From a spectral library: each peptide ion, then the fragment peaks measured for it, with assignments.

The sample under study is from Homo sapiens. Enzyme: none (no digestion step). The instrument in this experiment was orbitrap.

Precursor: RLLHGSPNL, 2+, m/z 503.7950
70.066|98 [P immonium] 72.082|26 84.045|7 84.082|44 86.097|100 [L/I immonium]
110.072|22 [H immonium] 115.087|6 120.081|11 129.103|77 132.102|27 [y1+]
136.076|18 149.046|7 167.082|10 [internal SP-H2O] 173.129|7 184.108|14 [internal PN-CO]
185.092|9 [internal SP] 212.104|49 [internal PN] 213.087|23 219.135|9 229.120|8 [y2-NH3+]
246.145|16 [y2+] 260.672|11 [b4++] 280.168|9 289.183|28 [b5++] 299.063|10
309.698|13 316.190|8 323.693|35 [b6-H2O++] 326.172|16 [y3-NH3+] 330.178|16
332.699|68 [b6++] 343.198|61 [y3+] 355.282|11 [a3+] 358.221|11 372.222|7 [b7-H2O++]
381.227|15 [b7++] 383.278|18 [b3+] 415.733|10 416.039|8 424.251|15
429.243|17 [b8-H2O++] 429.735|27 [b8-NH3++] 430.225|6 438.248|49 [b8++] 438.739|99
447.253|11 459.221|11 469.870|13 487.880|40 492.340|13 [a4+]
520.339|51 [b4+] 563.099|7 577.358|23 [b5+] 599.120|18 619.366|7
634.382|9 636.397|60 [a6+] 646.381|41 [b6-H2O+] 664.394|88 [b6+] 690.261|6
690.946|6 691.263|11 876.469|12 988.570|28
How sure: firm, 99%

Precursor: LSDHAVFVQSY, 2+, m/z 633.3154
101.072|21 [Q immonium] 110.072|7 [H immonium] 120.081|34 [F immonium] 129.103|10 136.076|49 [Y immonium]
165.055|21 171.077|4 173.129|4 [a2+] 182.082|88 [y1+] 187.109|12
195.113|7 198.089|8 [internal QS-H2O] 199.072|4 199.181|4 209.104|4 [internal HA]
213.124|23 216.098|6 [internal QS] 219.150|10 [internal VF-CO] 223.109|18 228.135|12 [internal VQ]
247.145|7 [internal VF] 251.103|10 [y2-H2O+] 266.115|4 269.114|63 [y2+] 283.133|5
284.125|15 308.172|4 [internal HAV] 310.177|16 361.153|4 362.137|9
371.698|8 373.184|11 379.161|21 [y3-H2O+] 403.202|4 407.230|100
411.163|10 [internal SDHA] 421.233|8 425.216|8 [a4+] 431.194|5 453.210|8 [b4+]
496.254|13 [a5+] 506.238|4 [b5-H2O+] 510.231|12 524.247|42 [b5+] 536.248|10
553.275|37 570.270|4 595.325|12 [a6+] 605.290|4 615.238|4
623.317|58 [b6+] 657.300|11 671.321|5 742.393|15 [a7+] 752.374|5 [b7-H2O+]
756.371|12 770.386|89 [b7+] 841.457|6 [a8+] 851.436|4 [b8-H2O+] 869.453|40 [b8+]
886.479|5 898.437|4 997.501|12 1066.509|5
How sure: firm, 99%

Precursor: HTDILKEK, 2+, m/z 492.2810
70.065|11 72.082|75 84.045|24 [E-H2O immonium] 84.082|29 [K-NH3 immonium] 86.097|30 [L/I immonium]
87.056|6 102.056|25 [E immonium] 110.072|100 [H immonium] 118.087|40 129.103|65 [y1-H2O+]
130.050|6 130.087|12 [y1-NH3+] 136.076|31 147.113|18 [y1+] 150.092|32
165.055|7 173.129|23 182.082|15 183.114|19 213.599|7
229.119|35 239.115|17 [b2+] 240.135|7 242.187|6 258.146|18 [y2-H2O+]
275.049|17 276.156|10 [y2+] 278.630|8 287.635|10 330.167|6
339.141|7 352.148|11 354.102|6 361.154|15 366.618|15
384.671|7 393.676|8 402.118|7 402.611|33 411.124|25
411.245|8 420.205|11 425.677|12 429.210|7 434.205|11
443.205|11 445.218|12 452.213|25 467.228|12 [b4+] 473.219|17
483.777|10 530.237|7 556.251|20 562.297|8 [b5-H2O+] 574.263|33
580.312|10 [b5+] 585.255|7 703.290|15 721.300|22 846.487|6 [y7+]
850.341|10 947.541|11 965.538|58 983.550|54 [precursor+]
How sure: firm, 99%

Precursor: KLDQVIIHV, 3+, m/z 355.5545
84.045|18 [Q-NH3 immonium] 84.081|30 [K-NH3 immonium] 86.097|50 [L/I immonium] 91.058|19 101.072|3 [Q immonium]
110.072|35 [H immonium] 118.087|4 [y1+] 129.103|12 138.067|3 156.078|5
166.062|11 183.113|5 183.150|2 195.113|4 197.166|3
199.181|3 209.140|8 213.428|4 223.156|5 224.176|2 [b2-H2O+]
234.124|8 237.136|8 [y2-H2O+] 242.187|3 [b2+] 244.094|5 251.151|27
255.146|88 [y2+] 261.159|11 261.651|9 266.999|10 268.979|7
270.164|11 285.011|100 310.141|8 311.208|5 327.167|3
339.041|3 339.204|5 [b3-H2O+] 340.189|3 [b3-NH3+] 346.224|4 350.219|2 [y3-H2O+]
353.219|3 357.215|8 [b3+] 364.235|24 [internal IIH] 368.230|28 [y3+] 373.082|3
374.241|16 393.216|7 422.241|3 423.224|6 440.253|4
450.236|5 451.226|2 457.279|2 [a4+] 467.265|5 [b4-H2O+] 468.247|18 [b4-NH3+]
481.315|24 [y4+] 485.273|12 [b4+] 504.282|35 521.317|5 539.323|3
556.347|5 [a5+] 567.317|4 [b5-NH3+] 584.343|6 [b5+] 592.360|4
How sure: firm, 99%

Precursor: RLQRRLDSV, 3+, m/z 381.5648
84.045|3 [Q-NH3 immonium] 86.097|14 [L/I immonium] 102.056|2 104.071|2 110.072|3
115.087|1 118.087|4 [y1+] 120.081|6 122.082|2 129.103|9
132.102|3 136.076|5 154.087|3 167.155|8 172.097|2
197.129|3 205.052|3 205.119|2 [y2+] 214.434|2 223.108|3
237.490|2 240.135|2 265.853|2 270.190|2 [b2+] 281.188|4
283.856|1 299.849|1 307.852|4 313.527|70 319.531|29
328.860|2 333.212|2 334.723|2 338.704|2 340.680|3
347.217|4 [b5-NH3++] 348.542|100 361.881|2 389.762|2 407.092|4
412.274|2 [b6++] 425.285|3 469.788|3 [b7++] 470.280|2 490.794|3
492.296|1 492.784|5 522.308|2 613.268|2 806.513|4 [b6-NH3+]
866.580|17 879.516|14 896.540|4 904.517|5 921.540|42 [b7-NH3+]
966.552|2 985.564|2 990.565|4 1008.569|14 [b8-NH3+] 1025.599|14 [b8+]
1026.584|9 1083.626|6 1124.651|7 1125.651|9
How sure: good, 95%